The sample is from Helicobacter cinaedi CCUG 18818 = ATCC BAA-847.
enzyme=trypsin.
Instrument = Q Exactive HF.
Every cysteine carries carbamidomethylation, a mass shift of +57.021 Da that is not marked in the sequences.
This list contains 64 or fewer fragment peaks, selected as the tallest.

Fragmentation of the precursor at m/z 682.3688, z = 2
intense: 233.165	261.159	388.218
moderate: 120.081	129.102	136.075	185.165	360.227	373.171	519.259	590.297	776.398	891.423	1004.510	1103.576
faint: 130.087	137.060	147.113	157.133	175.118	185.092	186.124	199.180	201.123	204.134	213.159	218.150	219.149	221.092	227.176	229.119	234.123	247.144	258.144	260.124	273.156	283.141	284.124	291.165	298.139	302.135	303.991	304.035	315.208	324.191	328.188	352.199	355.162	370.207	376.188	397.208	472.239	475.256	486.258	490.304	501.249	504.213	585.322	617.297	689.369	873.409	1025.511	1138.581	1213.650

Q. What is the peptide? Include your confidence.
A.
#1 LFVIDSVAMPSGK (0.99)

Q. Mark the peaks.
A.
ion	m/z
imm F	120.081
y1-H2O	129.102
y1-NH3	130.087
y1	147.113
internal-PS	185.092
internal-VI-CO	185.165
y2-H2O	186.124
internal-ID-CO	201.123
y2	204.134
internal-VI	213.159
internal-FV-CO	219.149
internal-ID	229.119
a2	233.165
internal-FV	247.144
internal-SVA	258.144
b2	261.159
y3-H2O	273.156
internal-DSV-H2O	284.124
y3	291.165
internal-DSV	302.135
internal-VID	328.188
b3	360.227
y4-H2O	370.207
internal-DSVA	373.171
y4	388.218
internal-FVID	475.256
y5-H2O	501.249
y5	519.259
y6	590.297
y7	689.369
y8	776.398
y9-H2O	873.409
y9	891.423
y10	1004.510
y11	1103.576

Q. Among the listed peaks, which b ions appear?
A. b2 and b3.